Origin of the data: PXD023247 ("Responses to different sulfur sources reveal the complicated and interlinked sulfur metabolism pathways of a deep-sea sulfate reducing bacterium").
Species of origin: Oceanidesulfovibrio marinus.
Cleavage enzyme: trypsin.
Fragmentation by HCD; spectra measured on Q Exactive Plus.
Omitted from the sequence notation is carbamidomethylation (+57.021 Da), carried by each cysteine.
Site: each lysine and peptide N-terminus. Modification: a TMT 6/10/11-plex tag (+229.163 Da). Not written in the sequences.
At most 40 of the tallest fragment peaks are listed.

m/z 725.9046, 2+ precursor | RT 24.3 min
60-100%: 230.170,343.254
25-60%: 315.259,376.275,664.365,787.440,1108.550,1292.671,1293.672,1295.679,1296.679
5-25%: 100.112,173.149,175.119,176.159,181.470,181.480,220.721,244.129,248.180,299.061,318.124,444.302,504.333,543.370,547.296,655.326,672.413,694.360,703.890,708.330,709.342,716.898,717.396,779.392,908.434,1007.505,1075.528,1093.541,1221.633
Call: ITVEDCQK
P(correct): 0.99
Monoisotopic mass: 1449.7903 Da
Precursor mass error: +3.0 ppm
Bonds covered: 7 of 7
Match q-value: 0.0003
Species: Oceanidesulfovibrio marinus
Precursor neutral mass: 1449.795 Da
Matched peaks: 376.275 -> y1 | 504.333 -> y2 | 664.365 -> y3 | 779.392 -> y4 | 908.434 -> y5 | 1007.505 -> y6 | 1108.550 -> y7 | 343.254 -> b1 | 444.302 -> b2 | 543.370 -> b3 | 672.413 -> b4 | 787.440 -> b5 | 1075.528 -> b7 | 315.259 -> a1 | 716.898 -> p-H2O++ | 717.396 -> p-NH3++ | 230.170 -> whole tag